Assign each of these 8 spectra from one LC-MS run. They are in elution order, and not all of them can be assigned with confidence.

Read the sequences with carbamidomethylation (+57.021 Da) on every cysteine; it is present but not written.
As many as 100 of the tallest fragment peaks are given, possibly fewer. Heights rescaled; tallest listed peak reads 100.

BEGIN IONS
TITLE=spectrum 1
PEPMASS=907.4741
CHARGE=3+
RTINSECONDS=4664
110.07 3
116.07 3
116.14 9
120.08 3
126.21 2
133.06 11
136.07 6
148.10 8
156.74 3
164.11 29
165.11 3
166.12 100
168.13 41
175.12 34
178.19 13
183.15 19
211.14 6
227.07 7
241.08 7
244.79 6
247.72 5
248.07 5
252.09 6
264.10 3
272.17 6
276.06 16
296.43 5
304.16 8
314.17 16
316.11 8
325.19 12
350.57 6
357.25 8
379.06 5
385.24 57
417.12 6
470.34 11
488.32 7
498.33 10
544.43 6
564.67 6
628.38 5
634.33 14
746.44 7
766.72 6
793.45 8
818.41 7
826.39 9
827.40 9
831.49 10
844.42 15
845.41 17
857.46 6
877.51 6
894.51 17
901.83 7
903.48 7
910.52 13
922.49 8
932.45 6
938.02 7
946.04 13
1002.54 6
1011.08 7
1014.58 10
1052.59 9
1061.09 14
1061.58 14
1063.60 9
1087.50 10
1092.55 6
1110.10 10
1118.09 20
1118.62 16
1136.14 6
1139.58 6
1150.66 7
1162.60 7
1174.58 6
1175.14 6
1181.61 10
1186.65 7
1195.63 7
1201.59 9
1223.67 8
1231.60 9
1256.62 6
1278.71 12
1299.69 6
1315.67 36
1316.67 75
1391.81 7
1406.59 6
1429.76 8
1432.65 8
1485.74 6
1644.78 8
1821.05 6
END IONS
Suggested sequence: DCPLNTEAASNK(+28.03)LQSSNIFTVAK(+28.03)R
Reliability: about even
Explained peaks: 120.08 -> F immonium, 175.12 -> y1, 248.07 -> a2, 276.06 -> b2, 831.49 -> y14^2, 910.52 -> y16^2, 946.04 -> y17^2, 1052.59 -> y19-NH3^2, 1061.09 -> y19^2, 1118.09 -> y20^2, 1150.66 -> y10, 1278.71 -> y11, 1391.81 -> y12

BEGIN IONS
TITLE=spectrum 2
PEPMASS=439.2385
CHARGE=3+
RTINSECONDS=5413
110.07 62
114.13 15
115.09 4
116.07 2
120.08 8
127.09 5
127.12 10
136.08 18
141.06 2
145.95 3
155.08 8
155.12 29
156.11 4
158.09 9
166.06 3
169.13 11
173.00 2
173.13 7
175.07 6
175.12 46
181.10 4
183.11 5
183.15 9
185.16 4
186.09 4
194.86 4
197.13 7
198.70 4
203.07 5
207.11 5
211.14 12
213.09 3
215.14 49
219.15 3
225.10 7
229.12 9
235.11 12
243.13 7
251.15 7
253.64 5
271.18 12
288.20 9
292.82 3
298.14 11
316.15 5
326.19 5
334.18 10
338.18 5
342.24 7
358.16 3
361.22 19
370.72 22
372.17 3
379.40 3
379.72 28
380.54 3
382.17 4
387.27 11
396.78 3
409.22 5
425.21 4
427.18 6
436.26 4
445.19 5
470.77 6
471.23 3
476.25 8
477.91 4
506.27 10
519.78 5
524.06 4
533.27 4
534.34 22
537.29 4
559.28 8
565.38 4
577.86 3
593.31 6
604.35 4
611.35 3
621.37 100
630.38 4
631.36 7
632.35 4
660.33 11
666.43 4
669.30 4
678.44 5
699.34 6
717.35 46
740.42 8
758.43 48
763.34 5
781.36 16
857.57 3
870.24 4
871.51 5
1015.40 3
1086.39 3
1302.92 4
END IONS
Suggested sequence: unidentified

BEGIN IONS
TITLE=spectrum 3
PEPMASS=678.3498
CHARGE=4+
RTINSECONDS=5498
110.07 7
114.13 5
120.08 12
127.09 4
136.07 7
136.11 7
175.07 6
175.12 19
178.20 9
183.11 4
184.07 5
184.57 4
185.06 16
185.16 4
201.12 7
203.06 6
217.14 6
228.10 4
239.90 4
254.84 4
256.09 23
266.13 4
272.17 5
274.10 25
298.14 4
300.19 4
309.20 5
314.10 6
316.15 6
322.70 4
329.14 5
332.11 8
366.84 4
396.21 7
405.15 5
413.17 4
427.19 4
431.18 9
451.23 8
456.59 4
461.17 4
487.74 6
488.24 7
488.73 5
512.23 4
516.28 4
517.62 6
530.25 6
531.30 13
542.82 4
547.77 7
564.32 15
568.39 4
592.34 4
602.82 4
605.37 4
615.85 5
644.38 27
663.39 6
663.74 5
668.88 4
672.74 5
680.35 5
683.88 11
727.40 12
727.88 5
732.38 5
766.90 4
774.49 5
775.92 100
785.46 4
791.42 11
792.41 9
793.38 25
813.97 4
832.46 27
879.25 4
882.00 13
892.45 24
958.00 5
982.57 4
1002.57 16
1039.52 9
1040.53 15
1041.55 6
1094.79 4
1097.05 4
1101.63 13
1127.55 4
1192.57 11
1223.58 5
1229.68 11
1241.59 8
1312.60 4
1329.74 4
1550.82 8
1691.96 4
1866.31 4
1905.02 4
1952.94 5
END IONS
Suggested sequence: DSAMIDDTVVIPSHQVSALAK(+14.02)E(+14.02)AER
Reliability: less likely
Other candidates: DSAMIDDTVVIPSHQVSALAK(+14.02)EAE(+14.02)R, less likely; DSAMIDDTVVIPSHQVSALAKE(+14.02)AE(+14.02)R, less likely
Explained peaks (top candidate): 110.07 -> H immonium, 175.07 -> a2, 175.12 -> y1, 185.06 -> b2-H2O, 203.06 -> b2, 256.09 -> b3-H2O, 274.10 -> b3, 298.14 -> internal DTV-H2O, 300.19 -> internal TVV, 314.10 -> internal DDT-H2O, 316.15 -> internal DTV, 332.11 -> internal DDT, 405.15 -> b4, 431.18 -> internal DDTV, 517.62 -> y14^3, 683.88 -> y12^2, 727.40 -> y13^2, 766.90 -> y14-H2O^2, 775.92 -> y14^2, 832.46 -> y15^2, 882.00 -> y16^2, 1002.57 -> y9, 1097.05 -> b21^2, 1101.63 -> y10, 1229.68 -> y11, 1550.82 -> y14

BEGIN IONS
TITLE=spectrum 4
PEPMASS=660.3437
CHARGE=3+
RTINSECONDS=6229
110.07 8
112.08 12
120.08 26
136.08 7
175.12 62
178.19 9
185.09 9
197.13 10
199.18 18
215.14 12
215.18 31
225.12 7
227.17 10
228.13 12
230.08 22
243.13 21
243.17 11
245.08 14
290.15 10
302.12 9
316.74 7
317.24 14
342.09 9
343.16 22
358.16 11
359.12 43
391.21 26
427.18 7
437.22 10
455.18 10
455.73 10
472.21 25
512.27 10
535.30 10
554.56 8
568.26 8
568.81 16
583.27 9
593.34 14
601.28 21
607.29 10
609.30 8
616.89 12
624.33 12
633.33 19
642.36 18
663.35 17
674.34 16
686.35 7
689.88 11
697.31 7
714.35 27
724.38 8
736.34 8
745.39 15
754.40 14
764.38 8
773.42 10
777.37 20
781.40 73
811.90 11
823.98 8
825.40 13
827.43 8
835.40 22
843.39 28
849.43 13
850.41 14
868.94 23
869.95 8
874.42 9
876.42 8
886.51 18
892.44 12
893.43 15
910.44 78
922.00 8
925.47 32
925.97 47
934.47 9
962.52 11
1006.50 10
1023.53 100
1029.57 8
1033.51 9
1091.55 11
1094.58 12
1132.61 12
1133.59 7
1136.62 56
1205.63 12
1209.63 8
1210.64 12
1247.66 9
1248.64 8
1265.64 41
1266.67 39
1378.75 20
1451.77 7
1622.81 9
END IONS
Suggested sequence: (+28.03)-TLNDELEIIEGMK(+28.03)FDR
Reliability: highly likely
Mods: dimethylation on the N-terminus and dimethylation on K13 | Theoretical neutral mass: 1978.0081 Da | Backbone bonds with an ion: 15 of 15
Explained peaks: 120.08 -> F immonium, 175.12 -> y1, 199.18 -> internal II-CO, 215.14 -> internal EL-CO, 215.18 -> a2, 225.12 -> internal EL-H2O, 227.17 -> internal II, 228.13 -> internal LN, 230.08 -> internal ND, 243.13 -> internal EL, 243.17 -> b2, 245.08 -> internal DE, 290.15 -> y2, 343.16 -> internal LND, 358.16 -> internal DEL, 359.12 -> internal NDE, 391.21 -> y6^2, 437.22 -> y3, 455.73 -> y7^2, 472.21 -> internal LNDE, 512.27 -> y8^2, 568.81 -> y9^2, 583.27 -> b5-H2O, 593.34 -> y4, 601.28 -> b5, 624.33 -> y10-H2O^2, 633.33 -> y10^2, 689.88 -> y11^2, 724.38 -> y5, 745.39 -> y12-H2O^2, 754.40 -> y12^2, 764.38 -> y6-NH3, 781.40 -> y6, 811.90 -> y13^2, 825.40 -> b7-H2O, 843.39 -> b7, 868.94 -> y14^2, 892.44 -> y7-H2O, 893.43 -> y7-NH3, 910.44 -> y7, 925.47 -> y15^2, 925.97 -> y15^2 13C, 1006.50 -> y8-NH3, 1023.53 -> y8, 1136.62 -> y9, 1247.66 -> y10-H2O, 1248.64 -> y10-NH3, 1265.64 -> y10, 1378.75 -> y11, 1622.81 -> y13

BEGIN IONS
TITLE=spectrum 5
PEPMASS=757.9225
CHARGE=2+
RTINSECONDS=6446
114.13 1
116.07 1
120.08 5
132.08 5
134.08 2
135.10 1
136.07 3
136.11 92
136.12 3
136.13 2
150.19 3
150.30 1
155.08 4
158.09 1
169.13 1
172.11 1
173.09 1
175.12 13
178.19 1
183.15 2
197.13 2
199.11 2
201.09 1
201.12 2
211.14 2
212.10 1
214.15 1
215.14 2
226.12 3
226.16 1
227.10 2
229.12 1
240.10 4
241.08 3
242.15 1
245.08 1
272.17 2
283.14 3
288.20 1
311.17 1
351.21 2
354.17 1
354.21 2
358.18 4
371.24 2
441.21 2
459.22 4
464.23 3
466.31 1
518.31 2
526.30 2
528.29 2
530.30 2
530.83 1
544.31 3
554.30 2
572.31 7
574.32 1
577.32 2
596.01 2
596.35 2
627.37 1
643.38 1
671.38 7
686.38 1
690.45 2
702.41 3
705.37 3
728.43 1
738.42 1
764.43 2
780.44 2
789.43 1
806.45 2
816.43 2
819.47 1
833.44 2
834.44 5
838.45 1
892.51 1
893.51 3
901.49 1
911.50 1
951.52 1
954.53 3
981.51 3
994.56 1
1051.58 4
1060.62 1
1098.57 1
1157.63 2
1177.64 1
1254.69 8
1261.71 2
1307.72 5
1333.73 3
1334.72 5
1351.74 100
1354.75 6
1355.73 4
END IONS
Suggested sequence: (+32.06)-MPPYTIVYFPVR
Reliability: highly likely
Mods: a deuterated dimethyl label on the N-terminus | Theoretical neutral mass: 1513.8305 Da | Backbone bonds with an ion: 9 of 11
Explained peaks: 120.08 -> F immonium, 136.07 -> Y immonium, 136.11 -> a1, 158.09 -> y1-NH3, 169.13 -> internal PV-CO, 175.12 -> y1, 197.13 -> internal PV, 215.14 -> internal TI, 354.21 -> y3-NH3, 358.18 -> internal PPY, 371.24 -> y3, 518.31 -> y4, 572.31 -> internal PPYTI, 574.32 -> internal PYTIV, 671.38 -> internal PPYTIV, 780.44 -> y6, 893.51 -> y7, 994.56 -> y8, 1157.63 -> y9, 1254.69 -> y10, 1333.73 -> y11-H2O, 1334.72 -> y11-NH3, 1351.74 -> y11

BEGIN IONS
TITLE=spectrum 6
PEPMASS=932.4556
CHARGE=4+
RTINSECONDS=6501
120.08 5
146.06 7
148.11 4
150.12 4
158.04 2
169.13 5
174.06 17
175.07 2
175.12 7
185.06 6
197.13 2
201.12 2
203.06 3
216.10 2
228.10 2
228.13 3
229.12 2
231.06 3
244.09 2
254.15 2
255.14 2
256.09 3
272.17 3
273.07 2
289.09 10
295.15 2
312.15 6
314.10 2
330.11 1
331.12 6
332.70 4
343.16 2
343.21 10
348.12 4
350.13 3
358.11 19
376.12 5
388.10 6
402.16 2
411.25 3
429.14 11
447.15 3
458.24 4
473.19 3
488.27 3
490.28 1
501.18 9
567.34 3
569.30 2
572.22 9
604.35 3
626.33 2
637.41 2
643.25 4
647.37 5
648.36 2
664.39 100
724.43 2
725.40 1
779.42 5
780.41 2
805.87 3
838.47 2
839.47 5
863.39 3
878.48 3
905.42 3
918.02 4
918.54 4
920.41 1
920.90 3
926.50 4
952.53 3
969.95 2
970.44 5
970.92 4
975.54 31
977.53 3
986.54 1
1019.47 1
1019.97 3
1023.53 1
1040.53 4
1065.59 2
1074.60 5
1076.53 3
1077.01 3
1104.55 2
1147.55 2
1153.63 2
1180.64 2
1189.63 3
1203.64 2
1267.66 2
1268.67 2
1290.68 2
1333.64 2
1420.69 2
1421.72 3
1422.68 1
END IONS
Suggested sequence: (+28.03)-M(+15.99)DSASQDINLNSPNK(+28.03)GVLSDFMTDVPVDPGVVHR
Reliability: less likely
Explained peaks: 120.08 -> F immonium, 175.12 -> y1, 254.15 -> internal PGV, 295.15 -> y2-NH3, 312.15 -> internal DVP, 330.11 -> internal MTD-H2O, 331.12 -> internal SQD, 332.70 -> y6^2, 343.16 -> internal DIN, 348.12 -> internal MTD, 350.13 -> internal SDF, 402.16 -> internal ASQD, 411.25 -> y3, 488.27 -> y9^2, 490.28 -> internal PGVVH, 567.34 -> y5, 664.39 -> y6, 779.42 -> y7, 878.48 -> y8, 975.54 -> y9, 1074.60 -> y10, 1189.63 -> y11, 1290.68 -> y12, 1421.72 -> y13

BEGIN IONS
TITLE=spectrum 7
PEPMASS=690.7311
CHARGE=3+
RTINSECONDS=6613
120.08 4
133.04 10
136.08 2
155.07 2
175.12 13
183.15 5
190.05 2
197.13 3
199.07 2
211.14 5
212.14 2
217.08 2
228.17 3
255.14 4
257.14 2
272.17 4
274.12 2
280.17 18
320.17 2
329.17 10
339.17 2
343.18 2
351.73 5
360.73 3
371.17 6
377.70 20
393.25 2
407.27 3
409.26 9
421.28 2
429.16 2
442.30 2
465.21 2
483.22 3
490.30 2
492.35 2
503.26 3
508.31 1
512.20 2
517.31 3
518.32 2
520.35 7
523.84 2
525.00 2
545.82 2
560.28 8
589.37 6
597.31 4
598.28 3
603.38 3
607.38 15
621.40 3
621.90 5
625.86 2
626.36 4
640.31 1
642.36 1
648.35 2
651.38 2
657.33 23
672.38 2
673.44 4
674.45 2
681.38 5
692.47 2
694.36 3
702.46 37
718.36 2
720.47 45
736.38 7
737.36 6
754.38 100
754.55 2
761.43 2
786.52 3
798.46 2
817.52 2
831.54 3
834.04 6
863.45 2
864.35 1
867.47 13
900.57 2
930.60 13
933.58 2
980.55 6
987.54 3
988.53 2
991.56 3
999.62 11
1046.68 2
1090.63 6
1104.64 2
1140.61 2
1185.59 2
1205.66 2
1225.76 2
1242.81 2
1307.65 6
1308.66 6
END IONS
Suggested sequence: (+28.03)-APPLLSLPLCILPPGSGSPR
Reliability: highly likely
Mods: dimethylation on the N-terminus | Theoretical neutral mass: 2069.1707 Da | Backbone bonds with an ion: 15 of 19
Explained peaks: 133.04 -> C(cam) immonium, 175.12 -> y1, 183.15 -> internal PL-CO, 197.13 -> b2, 211.14 -> internal PL, 255.14 -> y2-NH3, 272.17 -> y2, 274.12 -> internal LC, 320.17 -> y7-H2O^2, 329.17 -> y7^2, 339.17 -> internal PPGS, 371.17 -> internal PLC, 377.70 -> y8^2, 407.27 -> b4, 421.28 -> internal PPLL, 483.22 -> internal PPGSGS, 492.35 -> a5, 503.26 -> y5, 508.31 -> internal PPLLS, 520.35 -> b5, 560.28 -> y6, 589.37 -> b6-H2O, 607.38 -> b6, 640.31 -> y7-NH3, 657.33 -> y7, 692.47 -> a7, 702.46 -> b7-H2O, 720.47 -> b7, 736.38 -> y8-H2O, 737.36 -> y8-NH3, 754.38 -> y8, 817.52 -> b8, 867.47 -> y9, 930.60 -> b9, 980.55 -> y10, 1090.63 -> b10

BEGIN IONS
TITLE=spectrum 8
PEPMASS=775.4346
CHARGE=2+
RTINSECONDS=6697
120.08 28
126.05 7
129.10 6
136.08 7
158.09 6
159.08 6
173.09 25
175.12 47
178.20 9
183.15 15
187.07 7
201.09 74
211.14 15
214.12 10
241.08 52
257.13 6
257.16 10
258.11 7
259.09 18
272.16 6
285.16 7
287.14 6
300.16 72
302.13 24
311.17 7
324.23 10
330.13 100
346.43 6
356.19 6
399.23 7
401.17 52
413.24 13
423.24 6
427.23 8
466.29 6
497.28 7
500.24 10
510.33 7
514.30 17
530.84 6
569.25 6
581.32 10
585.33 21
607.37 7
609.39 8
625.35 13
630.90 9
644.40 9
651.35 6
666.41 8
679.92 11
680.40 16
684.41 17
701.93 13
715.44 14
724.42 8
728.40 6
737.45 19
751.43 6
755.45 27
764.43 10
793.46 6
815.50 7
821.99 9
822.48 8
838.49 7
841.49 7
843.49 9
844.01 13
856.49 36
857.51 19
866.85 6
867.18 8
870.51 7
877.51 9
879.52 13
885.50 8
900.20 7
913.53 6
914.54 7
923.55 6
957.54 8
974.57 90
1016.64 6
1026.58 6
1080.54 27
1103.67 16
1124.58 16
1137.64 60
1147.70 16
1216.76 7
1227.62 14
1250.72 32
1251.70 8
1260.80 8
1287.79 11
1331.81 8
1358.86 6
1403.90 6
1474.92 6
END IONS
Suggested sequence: no peptide assigned

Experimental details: The sample under study is from Mus musculus. Protease used: trypsin. Data were collected with HCD fragmentation on LTQ Orbitrap.